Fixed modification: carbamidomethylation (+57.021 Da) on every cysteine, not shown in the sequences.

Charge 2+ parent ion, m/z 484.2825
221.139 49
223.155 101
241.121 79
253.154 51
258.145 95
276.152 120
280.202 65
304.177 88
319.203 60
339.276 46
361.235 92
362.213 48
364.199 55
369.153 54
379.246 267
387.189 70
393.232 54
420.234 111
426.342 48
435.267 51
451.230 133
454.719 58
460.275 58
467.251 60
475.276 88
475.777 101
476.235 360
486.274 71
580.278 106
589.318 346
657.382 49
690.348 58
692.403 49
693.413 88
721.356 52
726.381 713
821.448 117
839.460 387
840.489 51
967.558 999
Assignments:
ion	m/z
y2 +EK	276.152
y4 +AE	476.235
y5 +I	589.318
y6 +H	726.381
y7 +L	839.460
y7++	420.234
b3 +KLH	379.246
b6 +IAE	692.403
b7 +E	821.448
y2-H2O	258.145
y3-H2O	387.189
b3-H2O	361.235
b3-NH3	362.213
precursor-H2O++	475.276
precursor-NH3++	475.777
precursor	967.558
internal HIAE	451.230
Potential peptides: {"KLHIAEEK": 0.99}
Chemical formula: C43H74N12O13 | Theoretical neutral mass: 966.5498 Da | Backbone bonds with an ion: 6 of 7 | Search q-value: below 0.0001 | Precursor neutral mass: 966.550 Da

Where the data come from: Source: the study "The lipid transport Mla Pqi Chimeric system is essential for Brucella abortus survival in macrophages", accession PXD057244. Material from Brucella abortus was analysed. Sample details: material: cell lysate; extract: Strep-tag affinity pull-down of MpcA (MagStrep XT beads). Proteins were cut into peptides with trypsin. The mass spectrometer used for acquisition was timsTOF Pro.